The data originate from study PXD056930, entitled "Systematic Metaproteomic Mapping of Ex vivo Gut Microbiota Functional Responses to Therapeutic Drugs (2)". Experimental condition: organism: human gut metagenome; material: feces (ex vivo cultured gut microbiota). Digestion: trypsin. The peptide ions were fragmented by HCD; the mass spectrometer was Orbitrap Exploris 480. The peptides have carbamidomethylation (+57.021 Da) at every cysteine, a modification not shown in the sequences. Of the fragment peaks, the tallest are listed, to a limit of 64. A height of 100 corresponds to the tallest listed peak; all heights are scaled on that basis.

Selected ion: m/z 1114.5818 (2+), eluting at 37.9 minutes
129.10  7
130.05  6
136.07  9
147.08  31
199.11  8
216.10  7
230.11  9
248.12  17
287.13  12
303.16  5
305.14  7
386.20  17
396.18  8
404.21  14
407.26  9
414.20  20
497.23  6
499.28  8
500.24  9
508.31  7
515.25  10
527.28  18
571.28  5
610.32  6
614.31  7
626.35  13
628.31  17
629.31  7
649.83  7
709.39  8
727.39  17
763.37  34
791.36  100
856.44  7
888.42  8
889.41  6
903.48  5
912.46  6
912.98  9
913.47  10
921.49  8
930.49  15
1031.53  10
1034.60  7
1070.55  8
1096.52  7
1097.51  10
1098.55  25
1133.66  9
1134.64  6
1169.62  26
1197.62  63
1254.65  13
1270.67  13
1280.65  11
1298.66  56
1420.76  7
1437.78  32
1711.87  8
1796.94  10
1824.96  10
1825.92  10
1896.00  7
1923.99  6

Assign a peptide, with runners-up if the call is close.
VREDAGYPPLVTPTSQIVGTQ
How sure: very high

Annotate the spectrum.
147.08 = y1 +Q | 248.12 = y2 +T | 305.14 = y3 +G | 404.21 = y4 +V | 930.49 = y9 | 1031.53 = y10 +T | 1437.78 = y14 | 500.24 = b4 | 571.28 = b5 +A | 628.31 = b6 +G | 791.36 = b7 +Y | 888.42 = b8 +P | 1098.55 = b10 +PL | 1197.62 = b11 +V | 1298.66 = b12 +T | 649.83 = b12^2+ | 1711.87 = b16 | 856.44 = b16^2+ | 1824.96 = b17 +I | 912.98 = b17^2+ | 1923.99 = b18 +V | 130.05 = y1-NH3 | 230.11 = y2-H2O | 287.13 = y3-H2O | 386.20 = y4-H2O | 499.28 = y5-H2O | 912.46 = y9-H2O | 913.47 = y9-NH3 | 1420.76 = y14-NH3 | 1825.92 = y18-H2O | 1280.65 = b12-H2O | 763.37 = a7 | 1070.55 = a10 | 1169.62 = a11 | 1270.67 = a12 | 1796.94 = a17 | 1896.00 = a18 | 199.11 = int. TP | 216.10 = int. SQ | 407.26 = int. PPLV | 414.20 = int. PTSQ | 508.31 = int. PPLVT | 527.28 = int. PTSQI | 626.35 = int. PTSQIV | 136.07 = imm Y

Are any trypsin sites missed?
Yes: after R2 (1 in all).

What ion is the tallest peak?
The ion observed at m/z 791.36 is b7. It represents the first 7 residues (VREDAGY), charge 1+.

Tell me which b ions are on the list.
b4, b5, b6, b7, b8, b10, b11, b12, b16, b17 and b18.